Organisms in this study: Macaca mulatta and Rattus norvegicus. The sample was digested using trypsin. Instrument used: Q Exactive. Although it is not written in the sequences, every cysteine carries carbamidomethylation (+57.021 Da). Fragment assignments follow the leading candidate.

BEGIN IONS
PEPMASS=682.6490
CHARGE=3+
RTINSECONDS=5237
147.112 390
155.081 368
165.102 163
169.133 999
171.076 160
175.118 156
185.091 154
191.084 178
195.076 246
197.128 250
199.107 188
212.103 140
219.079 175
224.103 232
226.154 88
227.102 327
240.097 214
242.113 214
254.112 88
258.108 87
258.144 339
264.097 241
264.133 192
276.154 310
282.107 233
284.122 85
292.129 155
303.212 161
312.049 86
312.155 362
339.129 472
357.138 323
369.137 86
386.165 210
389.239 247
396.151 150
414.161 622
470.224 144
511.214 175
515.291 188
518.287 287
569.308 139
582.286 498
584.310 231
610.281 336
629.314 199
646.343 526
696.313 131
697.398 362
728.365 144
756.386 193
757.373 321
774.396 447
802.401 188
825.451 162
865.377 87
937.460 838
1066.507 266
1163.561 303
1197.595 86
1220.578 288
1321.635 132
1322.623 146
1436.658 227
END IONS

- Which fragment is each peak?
  y1 +K	147.11
y2 +E	276.15
y3 +L	389.24
y4 +E	518.29
y5 +Q	646.34
y6 +Q	774.40
y7 +Y	937.46
y8 +E	1066.51
y9 +P	1163.56
y9(2+)	582.29
y10 +G	1220.58
y11 +T	1321.64
y12 +D	1436.66
b4	357.14
b5 +G	414.16
b6 +P	511.21
b7 +V	610.28
y2-H2O	258.14
y5-NH3	629.31
y6-H2O	756.39
y6-NH3	757.37
b2-H2O	195.08
b3-H2O	282.11
b4-H2O	339.13
b5-H2O	396.15
b10-H2O	865.38
a2	185.09
a5	386.17
int. GP	155.08
int. PV-CO	169.13
int. PV	197.13
int. PE-CO	199.11
int. GGP	212.10
int. PE	227.10
int. QE-H2O	240.10
int. QE	258.11
int. YQ-CO	264.13
int. GPE	284.12
int. YQ	292.13
int. PVD	312.16
int. PVDTG	470.22

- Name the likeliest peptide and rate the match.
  {"[-17.0265]-QTSGGPVDTGPEYQQELEK": "99%"}